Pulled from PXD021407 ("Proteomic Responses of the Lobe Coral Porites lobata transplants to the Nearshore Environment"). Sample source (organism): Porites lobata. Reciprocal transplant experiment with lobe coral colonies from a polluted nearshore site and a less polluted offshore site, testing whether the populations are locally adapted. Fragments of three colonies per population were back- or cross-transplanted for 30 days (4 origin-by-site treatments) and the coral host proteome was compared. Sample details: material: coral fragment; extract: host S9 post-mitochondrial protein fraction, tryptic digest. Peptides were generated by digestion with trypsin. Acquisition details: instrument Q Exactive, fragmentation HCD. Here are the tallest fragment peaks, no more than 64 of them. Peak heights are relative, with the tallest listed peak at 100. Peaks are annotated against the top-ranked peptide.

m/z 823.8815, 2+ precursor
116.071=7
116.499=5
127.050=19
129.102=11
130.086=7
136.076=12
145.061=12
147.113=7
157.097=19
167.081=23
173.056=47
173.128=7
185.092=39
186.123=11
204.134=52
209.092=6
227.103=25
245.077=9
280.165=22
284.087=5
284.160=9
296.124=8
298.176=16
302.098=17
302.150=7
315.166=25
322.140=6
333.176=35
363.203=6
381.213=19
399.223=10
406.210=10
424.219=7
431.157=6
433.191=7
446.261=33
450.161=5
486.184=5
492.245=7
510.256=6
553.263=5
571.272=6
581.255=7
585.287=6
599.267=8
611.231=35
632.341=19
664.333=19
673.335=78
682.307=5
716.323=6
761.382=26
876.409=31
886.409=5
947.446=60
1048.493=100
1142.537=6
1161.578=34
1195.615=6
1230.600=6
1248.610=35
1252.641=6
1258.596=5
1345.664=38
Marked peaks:
147.11: y1
204.13: y2
333.18: y3
446.26: y4
632.34: y5
761.38: y6
876.41: y7
947.45: y8
1048.49: y9
1161.58: y10
1248.61: y11
1345.66: y12
673.34: y12²⁺
173.06: b2
302.10: b3
486.18: b5
599.27: b6
129.10: y1-H2O
130.09: y1-NH3
186.12: y2-H2O
315.17: y3-H2O
1230.60: y11-H2O
664.33: y12-H2O²⁺
284.09: b3-H2O
581.26: b6-H2O
682.31: b7-H2O
145.06: a2
571.27: a6
157.10: internal-PS-CO
167.08: internal-PS-H2O
185.09: internal-PS
209.09: internal-EP-H2O
227.10: internal-EP
245.08: internal-DE
280.17: internal-PSL-H2O
298.18: internal-PSL
399.22: internal-PSLT
431.16: internal-DEW
585.29: internal-PSLTAD
Top candidate: GDEPSLTADEWLEGK (prob. 99%)
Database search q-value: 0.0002
Protein's organism: Porites lobata
Measured neutral mass: 1645.748 Da
Residues whose order the peaks leave open: G1-D2